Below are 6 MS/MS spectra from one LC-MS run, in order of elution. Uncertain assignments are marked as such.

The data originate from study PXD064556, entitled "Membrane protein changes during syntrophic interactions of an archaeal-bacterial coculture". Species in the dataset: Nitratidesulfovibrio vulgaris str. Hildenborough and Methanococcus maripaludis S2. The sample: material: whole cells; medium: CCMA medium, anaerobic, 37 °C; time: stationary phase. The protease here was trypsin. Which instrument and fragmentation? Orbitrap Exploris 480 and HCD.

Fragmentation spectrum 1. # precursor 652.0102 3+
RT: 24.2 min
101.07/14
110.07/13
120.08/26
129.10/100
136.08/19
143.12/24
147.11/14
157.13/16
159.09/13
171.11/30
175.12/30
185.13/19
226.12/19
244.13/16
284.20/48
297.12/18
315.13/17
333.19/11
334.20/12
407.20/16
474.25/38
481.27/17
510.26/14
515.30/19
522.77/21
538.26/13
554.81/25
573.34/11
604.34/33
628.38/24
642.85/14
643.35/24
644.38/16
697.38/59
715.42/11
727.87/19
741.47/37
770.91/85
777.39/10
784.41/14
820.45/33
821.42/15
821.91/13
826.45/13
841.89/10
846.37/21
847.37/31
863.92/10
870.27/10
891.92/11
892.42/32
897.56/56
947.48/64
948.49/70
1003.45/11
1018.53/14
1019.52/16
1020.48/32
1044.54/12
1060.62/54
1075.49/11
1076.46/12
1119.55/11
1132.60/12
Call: EGQVFWVHNRVQGLER 90%
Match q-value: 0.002
Fragment annotation: y1 at 175.12 | y9^2 at 554.81 | y10^2 at 604.34 | y11^2 at 697.38 | y12^2 at 770.91 | y13^2 at 820.45 | b3 at 315.13 | b3-H2O at 297.12 | imm(Q) at 101.07 | imm(H) at 110.07 | imm(F) at 120.08 | imm(W) at 159.09

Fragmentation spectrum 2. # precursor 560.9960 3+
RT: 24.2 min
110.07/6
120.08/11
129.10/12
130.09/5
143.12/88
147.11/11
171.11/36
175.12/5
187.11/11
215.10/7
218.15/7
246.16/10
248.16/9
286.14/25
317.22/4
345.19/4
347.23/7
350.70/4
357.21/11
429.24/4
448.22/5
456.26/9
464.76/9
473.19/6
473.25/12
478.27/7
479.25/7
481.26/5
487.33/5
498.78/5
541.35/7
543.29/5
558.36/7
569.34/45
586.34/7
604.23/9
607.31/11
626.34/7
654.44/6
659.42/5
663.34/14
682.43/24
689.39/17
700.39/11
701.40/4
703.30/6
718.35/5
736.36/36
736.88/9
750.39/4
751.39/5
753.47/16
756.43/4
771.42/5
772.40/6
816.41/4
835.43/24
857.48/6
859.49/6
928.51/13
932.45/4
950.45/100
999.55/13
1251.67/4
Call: no reliable match

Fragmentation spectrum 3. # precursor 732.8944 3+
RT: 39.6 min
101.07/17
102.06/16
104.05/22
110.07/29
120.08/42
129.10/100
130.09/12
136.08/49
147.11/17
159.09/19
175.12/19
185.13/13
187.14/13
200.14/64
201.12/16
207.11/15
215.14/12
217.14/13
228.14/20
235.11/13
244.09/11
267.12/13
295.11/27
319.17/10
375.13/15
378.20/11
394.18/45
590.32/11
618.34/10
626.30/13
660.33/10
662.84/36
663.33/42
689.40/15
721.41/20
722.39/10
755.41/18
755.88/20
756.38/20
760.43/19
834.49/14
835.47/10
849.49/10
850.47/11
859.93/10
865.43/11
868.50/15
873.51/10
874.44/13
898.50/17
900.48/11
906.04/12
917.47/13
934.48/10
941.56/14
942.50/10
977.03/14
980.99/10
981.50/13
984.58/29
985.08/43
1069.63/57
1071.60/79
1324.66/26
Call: not identified

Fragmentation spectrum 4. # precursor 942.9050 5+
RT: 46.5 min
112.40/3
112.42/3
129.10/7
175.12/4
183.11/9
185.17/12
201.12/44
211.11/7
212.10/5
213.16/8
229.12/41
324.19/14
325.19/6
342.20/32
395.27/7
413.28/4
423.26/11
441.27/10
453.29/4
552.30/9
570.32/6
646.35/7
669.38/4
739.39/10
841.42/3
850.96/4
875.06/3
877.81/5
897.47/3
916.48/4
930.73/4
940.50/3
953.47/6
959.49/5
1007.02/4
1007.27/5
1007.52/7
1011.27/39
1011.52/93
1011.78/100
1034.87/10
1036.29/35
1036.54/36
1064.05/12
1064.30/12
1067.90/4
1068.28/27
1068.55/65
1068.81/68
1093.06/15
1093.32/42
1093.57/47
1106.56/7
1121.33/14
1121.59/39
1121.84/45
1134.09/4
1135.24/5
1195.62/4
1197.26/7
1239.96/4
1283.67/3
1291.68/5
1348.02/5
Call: no reliable match

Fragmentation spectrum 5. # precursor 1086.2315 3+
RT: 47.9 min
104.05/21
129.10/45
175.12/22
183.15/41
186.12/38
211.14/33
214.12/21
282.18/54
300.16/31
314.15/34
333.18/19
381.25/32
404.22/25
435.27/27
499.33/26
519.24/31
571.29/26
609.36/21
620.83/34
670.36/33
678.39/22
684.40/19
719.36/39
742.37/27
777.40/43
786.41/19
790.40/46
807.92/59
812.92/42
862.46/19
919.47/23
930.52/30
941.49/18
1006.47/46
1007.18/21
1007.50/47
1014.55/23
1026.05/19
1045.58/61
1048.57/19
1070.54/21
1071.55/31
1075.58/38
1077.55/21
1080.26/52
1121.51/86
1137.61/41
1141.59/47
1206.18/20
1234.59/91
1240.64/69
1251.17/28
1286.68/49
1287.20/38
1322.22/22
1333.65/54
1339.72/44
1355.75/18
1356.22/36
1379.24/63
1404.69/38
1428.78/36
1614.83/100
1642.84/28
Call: LADIEAEAKEAVVMTAPIAVLDSEASLDAADK 98%
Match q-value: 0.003
Fragment annotation: y3 at 333.18 | y4 at 404.22 | y5 at 519.24 | y7 at 719.36 | y8 at 790.40 | y10 at 1006.47 | y11 at 1121.51 | y12 at 1234.59 | y13 at 1333.65 | y14 at 1404.69 | y16 at 1614.83 | y16^2 at 807.92 | b3 at 300.16 | b7 at 742.37 | b9 at 941.49 | b10 at 1070.54 | b11 at 1141.59 | b11^2 at 571.29 | b12 at 1240.64 | b12^2 at 620.83 | b13 at 1339.72 | b13^2 at 670.36 | b15^2 at 786.41 | b16 at 1642.84 | y1-H2O at 129.10 | b15-H2O^2 at 777.40 | b16-H2O^2 at 812.92 | int PI-CO at 183.15 | int PI at 211.14 | int API at 282.18 | int PIAV at 381.25 | int PIAVLD at 609.36 | imm(M) at 104.05

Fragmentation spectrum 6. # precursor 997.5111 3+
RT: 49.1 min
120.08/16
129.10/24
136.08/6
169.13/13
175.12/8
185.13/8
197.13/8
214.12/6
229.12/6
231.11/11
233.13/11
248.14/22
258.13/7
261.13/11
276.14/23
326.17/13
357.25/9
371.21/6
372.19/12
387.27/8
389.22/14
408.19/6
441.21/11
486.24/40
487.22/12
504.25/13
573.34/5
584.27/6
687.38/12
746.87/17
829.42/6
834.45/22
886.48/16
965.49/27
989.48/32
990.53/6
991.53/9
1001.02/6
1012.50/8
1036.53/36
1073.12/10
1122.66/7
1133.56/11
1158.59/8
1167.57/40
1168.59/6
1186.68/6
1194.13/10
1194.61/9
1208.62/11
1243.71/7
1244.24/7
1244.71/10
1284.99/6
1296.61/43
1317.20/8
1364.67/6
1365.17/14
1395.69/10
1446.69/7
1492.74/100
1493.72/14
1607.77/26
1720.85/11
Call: NTFGAIAMALAETPALGKDQAQALDSVMR 50%
Fragment annotation: y1 at 175.12 | y18^2 at 965.49 | y22^2 at 1158.59 | b20^2 at 1001.02 | b21^2 at 1036.53 | imm(F) at 120.08
Apparently also in the isolation window: QFLDPVEMAMFNADVIR, 2+, precursor 998.49. Ions: b2 at 276.14 | y3 at 387.27 | b3 at 389.22 | b4 at 504.25 | y5 at 573.34 | y6 at 687.38 | y7 at 834.45 | y10 at 1167.57 | y11 at 1296.61 | y12 at 1395.69 | y13 at 1492.74 | y14 at 1607.77 | y15 at 1720.85